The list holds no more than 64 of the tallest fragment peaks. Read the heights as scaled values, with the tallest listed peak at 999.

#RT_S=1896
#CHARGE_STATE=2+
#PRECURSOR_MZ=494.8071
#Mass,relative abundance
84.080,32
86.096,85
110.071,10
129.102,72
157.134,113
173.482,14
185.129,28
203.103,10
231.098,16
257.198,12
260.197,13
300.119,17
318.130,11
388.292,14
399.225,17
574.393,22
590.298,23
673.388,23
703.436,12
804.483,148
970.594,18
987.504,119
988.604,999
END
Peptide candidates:
1. AITESVKKL: 99%
Monoisotopic mass: 987.5964 Da
Source protein: Phosphatidylinositol 4-phosphate 3-kinase C2 domain-containing subunit alpha (PIK3C2A, O00443)
Location: 595-603
Taxon: Homo sapiens
Neutral mass: 987.600 Da
Residues whose order the peaks leave open: A1-I2, S5-V6, K8-L9
Annotated peaks:
- K-17 immonium, 84.080
- L/I immonium, 86.096
- a2, 157.134
- b2, 185.129
- y2, 260.197
- internal TES-18, 300.119
- internal TES, 318.130
- y3, 388.292
- y5, 574.393
- y6, 703.436
- y7, 804.483
- prec, 988.604

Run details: The sample was sourced from Homo sapiens. The sample: run type: fraction series; strain: SK-N-MC expressing HLA-A*02:01; material: cells; health: Ewing sarcoma; treatment: untreated; extract: HLA class I peptides (bb7.2 immunoprecipitation); fraction: 4. These peptides were analyzed without prior protease digestion. What were the spectra measured on? Orbitrap Fusion.